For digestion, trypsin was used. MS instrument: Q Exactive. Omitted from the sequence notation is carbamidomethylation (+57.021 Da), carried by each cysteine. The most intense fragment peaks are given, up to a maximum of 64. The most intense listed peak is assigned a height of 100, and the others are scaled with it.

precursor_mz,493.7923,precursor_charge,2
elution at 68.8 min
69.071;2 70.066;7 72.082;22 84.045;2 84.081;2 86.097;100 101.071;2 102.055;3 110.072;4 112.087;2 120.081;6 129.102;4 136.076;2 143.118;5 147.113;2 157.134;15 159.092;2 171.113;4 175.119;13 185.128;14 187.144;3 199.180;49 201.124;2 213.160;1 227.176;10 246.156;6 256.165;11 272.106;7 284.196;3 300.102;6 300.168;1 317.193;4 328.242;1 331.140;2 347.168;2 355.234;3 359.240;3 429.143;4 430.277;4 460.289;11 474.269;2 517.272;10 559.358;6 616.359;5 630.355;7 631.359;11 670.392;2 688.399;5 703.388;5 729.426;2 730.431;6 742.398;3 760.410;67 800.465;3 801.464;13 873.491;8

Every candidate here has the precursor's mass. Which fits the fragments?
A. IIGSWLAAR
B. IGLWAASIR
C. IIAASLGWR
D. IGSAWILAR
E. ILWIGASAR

A
For the b and y ions, the match counts are 11 for A, 5 for B, 4 for C, 6 for D and 5 for E.

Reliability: secure
Fragment matches:
- L/I immonium, 86.097
- R-NH3 immonium, 112.087
- int. IG-CO, 143.118
- int. LA-CO, 157.134
- W immonium, 159.092
- int. IG, 171.113
- y1, 175.119
- int. LA, 185.128
- a2, 199.180
- b2, 227.176
- y2, 246.156
- int. LAA, 256.165
- b3, 284.196
- y3-NH3, 300.168
- y3, 317.193
- int. GSW, 331.140
- y4, 430.277
- y5, 616.359
- b6, 670.392
- y6, 703.388
- y7-H2O, 742.398
- y7, 760.410
- y8, 873.491